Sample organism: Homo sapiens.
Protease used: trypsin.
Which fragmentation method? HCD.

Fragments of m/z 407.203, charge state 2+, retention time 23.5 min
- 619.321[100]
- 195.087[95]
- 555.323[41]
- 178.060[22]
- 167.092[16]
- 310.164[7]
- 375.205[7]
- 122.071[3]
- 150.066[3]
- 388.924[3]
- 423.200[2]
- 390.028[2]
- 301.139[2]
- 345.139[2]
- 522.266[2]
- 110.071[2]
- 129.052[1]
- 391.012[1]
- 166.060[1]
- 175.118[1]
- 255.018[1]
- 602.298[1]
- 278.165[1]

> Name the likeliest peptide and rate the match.
#1 GHPVTM(ox)R, probability 98%

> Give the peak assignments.
immonium H at 110.07 | a2 at 167.09 | y1 at 175.12 | b2 at 195.09 | y5-CH4SO²⁺ at 278.17 | y5²⁺ at 310.16 | precursor-CH4SO²⁺ at 375.21 | y3 at 423.20 | y4 at 522.27 | y5-CH4SO at 555.32 | y5-NH3 at 602.30 | y5 at 619.32

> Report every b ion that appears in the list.
b2.

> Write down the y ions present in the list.
y1, y3, y4 and y5.

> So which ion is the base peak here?
You are looking at y5 at m/z 619.321, which corresponds to the last 5 residues (PVTMR), charge 1+.

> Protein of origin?
4'-phosphopantetheine phosphatase (PANK4, Q9NVE7), residues 328 to 334.